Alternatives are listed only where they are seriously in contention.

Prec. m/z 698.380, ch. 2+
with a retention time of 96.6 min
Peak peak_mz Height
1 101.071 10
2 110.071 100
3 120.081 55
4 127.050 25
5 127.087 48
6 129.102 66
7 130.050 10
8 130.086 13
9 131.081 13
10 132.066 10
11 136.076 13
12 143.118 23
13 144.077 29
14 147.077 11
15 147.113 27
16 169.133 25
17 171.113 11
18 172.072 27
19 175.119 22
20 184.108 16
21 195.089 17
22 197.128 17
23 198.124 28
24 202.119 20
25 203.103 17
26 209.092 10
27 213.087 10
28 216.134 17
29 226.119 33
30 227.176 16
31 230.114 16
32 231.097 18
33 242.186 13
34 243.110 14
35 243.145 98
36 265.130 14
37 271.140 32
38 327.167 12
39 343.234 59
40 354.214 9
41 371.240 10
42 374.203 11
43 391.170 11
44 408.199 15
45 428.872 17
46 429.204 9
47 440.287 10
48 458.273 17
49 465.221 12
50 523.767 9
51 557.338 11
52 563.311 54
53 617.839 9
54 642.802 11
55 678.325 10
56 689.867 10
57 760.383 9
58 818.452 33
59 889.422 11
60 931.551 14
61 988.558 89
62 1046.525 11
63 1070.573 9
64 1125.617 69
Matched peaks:
Imm-H	110.071
a2	243.145
y9	988.558
y10	1125.617
Imm-F	120.081
y10^2	563.311
y7	818.452
b2	271.140
a1	144.077
b1	172.072
int. PV-28	169.133
int. GI-28	143.118
y1	175.119
y4	458.273
int. PV	197.128
int. HG	195.089
b3	408.199
b4	465.221
y5	557.338
b3-17	391.170
int. GI	171.113
precursor-17^2	689.867
y3	371.240
y3-17	354.214
Putative peptide: [Carbamidomethyl]-NVHGINFVSPVR
Estimated probability: 0.85
Monoisotopic mass: 1394.7419 Da; Explained intensity: 53%; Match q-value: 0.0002; Taxon: Homo sapiens; Observed mass: 1394.745 Da

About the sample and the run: The biological source of the sample is Homo sapiens. The sample: material: skin stratum corneum (tape strip); clinical group: actinic keratosis lesion. The enzyme used for digestion was trypsin. Peptides were fragmented with HCD and the spectra were recorded on Q Exactive.